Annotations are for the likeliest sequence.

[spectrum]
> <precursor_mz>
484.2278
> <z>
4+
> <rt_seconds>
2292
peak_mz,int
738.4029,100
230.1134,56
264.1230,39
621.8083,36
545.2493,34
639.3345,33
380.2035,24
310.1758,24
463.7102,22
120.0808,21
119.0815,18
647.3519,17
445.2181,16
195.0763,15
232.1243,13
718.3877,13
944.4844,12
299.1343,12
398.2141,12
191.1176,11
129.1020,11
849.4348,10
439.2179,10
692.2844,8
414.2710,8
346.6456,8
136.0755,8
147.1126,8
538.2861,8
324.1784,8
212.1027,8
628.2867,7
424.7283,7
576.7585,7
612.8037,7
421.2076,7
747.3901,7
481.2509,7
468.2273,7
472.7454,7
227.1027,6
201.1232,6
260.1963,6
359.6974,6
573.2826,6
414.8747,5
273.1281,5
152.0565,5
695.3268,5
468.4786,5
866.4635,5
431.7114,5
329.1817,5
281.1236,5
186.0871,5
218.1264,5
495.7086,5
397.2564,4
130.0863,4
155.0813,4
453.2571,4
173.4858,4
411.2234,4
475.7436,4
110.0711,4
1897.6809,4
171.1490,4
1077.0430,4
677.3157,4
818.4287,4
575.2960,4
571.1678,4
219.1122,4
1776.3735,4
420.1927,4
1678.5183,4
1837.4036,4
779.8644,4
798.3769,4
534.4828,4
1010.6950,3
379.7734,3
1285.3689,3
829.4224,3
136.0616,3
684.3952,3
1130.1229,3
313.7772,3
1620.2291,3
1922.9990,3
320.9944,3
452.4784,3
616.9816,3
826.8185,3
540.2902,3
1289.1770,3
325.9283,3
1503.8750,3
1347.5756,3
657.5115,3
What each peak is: b5-H2O 2+ 264.12 | y12 2+ 621.81 | b5 545.25 | b4-H2O 380.20 | y5 647.35 | y6 718.39 | y8 944.48 | int. PGGS 299.13 | b4 398.21 | y1-H2O 129.10 | b6 692.28 | b6 2+ 346.65 | immonium Y 136.08 | y1 147.11 | y5 2+ 324.18 | int. PGG 212.10 | b6-CH4SO 628.29 | y12-H2O 2+ 612.80 | b5-CH4SO 481.25 | precursor-CH4SO 4+ 468.23 | y8 2+ 472.75 | y2 260.20 | y6 2+ 359.70 | y11 2+ 573.28 | y12 3+ 414.87 | b5 2+ 273.13 | y13 2+ 695.33 | precursor-CH4SO 4+ 13C 468.48 | b10 2+ 495.71 | y3 397.26 | y1-NH3 130.09 | immonium H 110.07 | y7-H2O 829.42
Matches:
  RGPSM(ox)M(ox)PGGSPEAYSHIK, very strong
Modified residues: oxidation on M5 and oxidation on M6
Elemental formula: C81H128N24O27S2
Calculated mass: 1932.8822 Da
Precursor error: -0.1 ppm
Share of listed intensity explained: 38%
Precursor neutral mass: 1932.882 Da
Stretches of unproven order: R1-S4, G8-S10, P11-E12, Y14-S15

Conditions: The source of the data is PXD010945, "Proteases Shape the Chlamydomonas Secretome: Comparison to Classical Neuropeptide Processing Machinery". The material is from Chlamydomonas reinhardtii. Sample details: material: soluble secretome of mating gametes; extract: SDS-PAGE gel slice, tryptic digest. Proteolysis was carried out with trypsin. Instrument used: Orbitrap Fusion.